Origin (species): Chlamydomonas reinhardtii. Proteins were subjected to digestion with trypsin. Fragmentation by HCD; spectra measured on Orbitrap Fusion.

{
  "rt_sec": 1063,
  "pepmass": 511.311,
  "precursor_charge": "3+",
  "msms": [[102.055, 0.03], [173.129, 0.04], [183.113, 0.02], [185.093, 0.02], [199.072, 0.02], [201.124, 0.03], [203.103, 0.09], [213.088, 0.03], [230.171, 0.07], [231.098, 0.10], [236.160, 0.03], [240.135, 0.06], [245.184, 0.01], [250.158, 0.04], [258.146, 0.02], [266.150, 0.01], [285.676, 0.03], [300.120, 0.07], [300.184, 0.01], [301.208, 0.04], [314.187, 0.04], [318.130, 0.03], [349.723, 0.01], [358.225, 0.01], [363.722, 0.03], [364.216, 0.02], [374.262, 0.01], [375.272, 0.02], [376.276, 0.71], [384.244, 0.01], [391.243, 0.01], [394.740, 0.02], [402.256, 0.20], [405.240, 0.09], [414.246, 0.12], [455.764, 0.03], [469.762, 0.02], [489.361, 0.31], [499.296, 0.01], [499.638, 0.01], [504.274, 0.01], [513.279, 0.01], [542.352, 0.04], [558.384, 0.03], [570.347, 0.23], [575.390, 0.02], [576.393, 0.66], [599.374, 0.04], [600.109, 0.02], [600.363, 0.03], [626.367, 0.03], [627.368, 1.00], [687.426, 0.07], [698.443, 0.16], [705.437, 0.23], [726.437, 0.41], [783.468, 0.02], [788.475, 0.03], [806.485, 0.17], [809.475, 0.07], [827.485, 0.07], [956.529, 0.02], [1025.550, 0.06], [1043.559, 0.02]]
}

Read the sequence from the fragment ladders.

The neutral mass is 1530.911 Da for the 3+ precursor at m/z 511.311.

y series | from C-terminus | start H2O + H+ (19.018):
y1 376.276: +357.258 = K(+229.16)
y2 489.361: +113.085 = L/I
y3 576.393: +87.032 = S
y4 705.437: +129.044 = E
y5 806.485: +101.048 = T
The gap from the last y ion to the whole peptide (MH+) is 725.43, which corresponds to unidentified residues

b series, read from the N-terminus, beginning at a proton (1.007):
b1 301.208: +300.201 = A with the terminal +229.16
b2 402.256: +101.048 = T
b4 570.347: +168.091 = a gap that may be A + P (this step gives no order)
b5 627.368: +57.021 = G
b6 726.437: +99.069 = V
b7 827.485: +101.048 = T
b8 956.529: +129.044 = E
b9 1043.559: +87.030 = S
The gap from the last b ion to the whole peptide (MH+, less water) is 470.35, which corresponds to a gap that may be K(+229.16) + L/I (this step gives no order)

These singly charged ions give only part of the sequence: (tmt)-AT[168.091 Da]GVTESLK(tmt). L stands for leucine or isoleucine, which have the same mass.

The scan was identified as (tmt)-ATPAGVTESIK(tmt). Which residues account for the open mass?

168.091 Da is PA, whose residues add up to 168.090.
Its calculated mass is 1530.902 Da, and the precursor gives 1530.911.

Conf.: very strong
Ion assignments: [(376.276, "y1"), (489.361, "y2"), (245.184, "y2²⁺"), (576.393, "y3"), (705.437, "y4"), (806.485, "y5"), (301.208, "b1"), (402.256, "b2"), (570.347, "b4"), (627.368, "b5"), (726.437, "b6"), (827.485, "b7"), (956.529, "b8"), (1043.559, "b9"), (558.384, "y3-H2O"), (687.426, "y4-H2O"), (788.475, "y5-H2O"), (394.740, "y5-H2O²⁺"), (384.244, "b2-H2O"), (809.475, "b7-H2O"), (1025.550, "b9-H2O"), (374.262, "a2"), (542.352, "a4"), (599.374, "a5"), (698.443, "a6"), (173.129, "int. VT-CO"), (183.113, "int. VT-H2O"), (201.124, "int. VT"), (203.103, "int. TE-CO"), (213.088, "int. TE-H2O"), (231.098, "int. TE"), (240.135, "int. GVT-H2O"), (258.146, "int. GVT"), (300.120, "int. TES-H2O"), (318.130, "int. TES"), (102.055, "immonium E"), (230.171, "tag ion")]